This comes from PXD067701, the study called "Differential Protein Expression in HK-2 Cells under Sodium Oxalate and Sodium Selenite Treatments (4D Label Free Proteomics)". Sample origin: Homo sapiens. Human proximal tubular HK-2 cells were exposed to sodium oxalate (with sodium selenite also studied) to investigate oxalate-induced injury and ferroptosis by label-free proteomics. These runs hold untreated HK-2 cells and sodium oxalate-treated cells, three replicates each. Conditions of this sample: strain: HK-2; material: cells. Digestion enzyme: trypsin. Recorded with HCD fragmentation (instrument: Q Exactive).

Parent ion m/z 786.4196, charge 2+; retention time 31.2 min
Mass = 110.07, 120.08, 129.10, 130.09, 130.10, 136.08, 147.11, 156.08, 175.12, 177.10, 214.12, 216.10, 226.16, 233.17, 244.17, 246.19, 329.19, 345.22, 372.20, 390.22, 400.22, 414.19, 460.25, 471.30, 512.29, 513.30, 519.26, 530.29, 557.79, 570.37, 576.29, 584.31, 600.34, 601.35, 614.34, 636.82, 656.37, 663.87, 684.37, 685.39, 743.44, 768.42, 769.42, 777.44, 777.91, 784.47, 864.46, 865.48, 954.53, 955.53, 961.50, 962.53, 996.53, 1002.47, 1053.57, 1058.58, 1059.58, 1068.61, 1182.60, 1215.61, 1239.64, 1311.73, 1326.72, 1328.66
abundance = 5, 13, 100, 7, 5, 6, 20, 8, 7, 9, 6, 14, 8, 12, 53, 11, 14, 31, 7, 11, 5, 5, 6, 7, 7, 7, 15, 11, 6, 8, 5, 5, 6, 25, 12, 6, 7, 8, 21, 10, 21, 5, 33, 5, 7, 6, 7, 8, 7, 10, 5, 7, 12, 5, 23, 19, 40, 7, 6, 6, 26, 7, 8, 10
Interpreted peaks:
120.08: F immonium
129.10: y1-H2O
130.09: y1-NH3
147.11: y1
177.10: a2
244.17: y2
372.20: b4-H2O
390.22: b4
471.30: y4
519.26: b5
570.37: y5
576.29: b6
684.37: y13++
685.39: y6
777.91: prec-NH3++
784.47: y7
1002.47: b10
1053.57: y10
1182.60: y11
1239.64: y12
1328.66: b13
Candidate peptides:
  GFKGEGPDVDVNLPK [99%]
PTMs: none; Elemental formula: C70H110N18O23; Monoisotopic mass: 1570.7991 Da; Error: +16.2 ppm; Explained intensity: 45%; Cleavages seen: 11 of 14; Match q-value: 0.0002; Source protein: Neuroblast differentiation-associated protein AHNAK (AHNAK, Q09666); Protein's organism: Homo sapiens; Neutral mass: 1570.825 Da; Order not fixed by the main ion series: G1-F2, P7-D8, N12-L13